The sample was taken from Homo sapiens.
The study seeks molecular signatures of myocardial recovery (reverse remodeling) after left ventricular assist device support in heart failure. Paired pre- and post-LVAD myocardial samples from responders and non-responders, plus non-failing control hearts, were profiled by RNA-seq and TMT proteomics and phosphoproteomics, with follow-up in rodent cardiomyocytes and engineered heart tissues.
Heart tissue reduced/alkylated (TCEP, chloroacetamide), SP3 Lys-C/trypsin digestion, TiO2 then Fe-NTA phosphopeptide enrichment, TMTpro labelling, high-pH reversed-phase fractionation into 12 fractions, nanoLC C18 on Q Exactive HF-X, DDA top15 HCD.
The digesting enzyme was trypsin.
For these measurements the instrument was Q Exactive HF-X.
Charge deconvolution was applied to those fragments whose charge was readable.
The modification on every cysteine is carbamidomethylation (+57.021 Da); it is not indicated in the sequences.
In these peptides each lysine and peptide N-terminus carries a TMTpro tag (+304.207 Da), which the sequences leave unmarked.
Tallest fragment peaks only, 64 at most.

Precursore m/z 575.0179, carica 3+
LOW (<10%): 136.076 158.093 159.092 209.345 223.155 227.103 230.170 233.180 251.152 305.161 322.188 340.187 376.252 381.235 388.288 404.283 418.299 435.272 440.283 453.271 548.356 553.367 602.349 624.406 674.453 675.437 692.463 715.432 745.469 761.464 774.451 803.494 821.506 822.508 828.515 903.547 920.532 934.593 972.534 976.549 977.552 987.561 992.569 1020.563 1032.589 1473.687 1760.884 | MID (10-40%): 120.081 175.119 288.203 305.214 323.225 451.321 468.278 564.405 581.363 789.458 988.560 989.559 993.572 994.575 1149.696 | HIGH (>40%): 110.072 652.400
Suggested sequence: YLAHLEQLK, 99%
Chemical formula: C68[13C]14H133N15[15N]4O20 | Error: -0.4 ppm | Explained intensity: 51% | Bond coverage: 8 of 8 | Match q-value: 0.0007
Peak identities: 110.072 H immonium, 652.400 b3, 451.321 y1, 789.458 b4, 581.363 b2, 564.405 y2, 468.278 b1, 305.214 whole tag, 440.283 a1, 435.272 internal LAHL, 761.464 a4, 251.152 internal HL, 675.437 y3-NH3, 322.188 internal LAH, 624.406 a3, 692.463 y3, 821.506 y4, 934.593 y5, 803.494 y4-H2O, 223.155 internal HL-CO, 136.076 Y immonium, 553.367 a2, 674.453 y3-H2O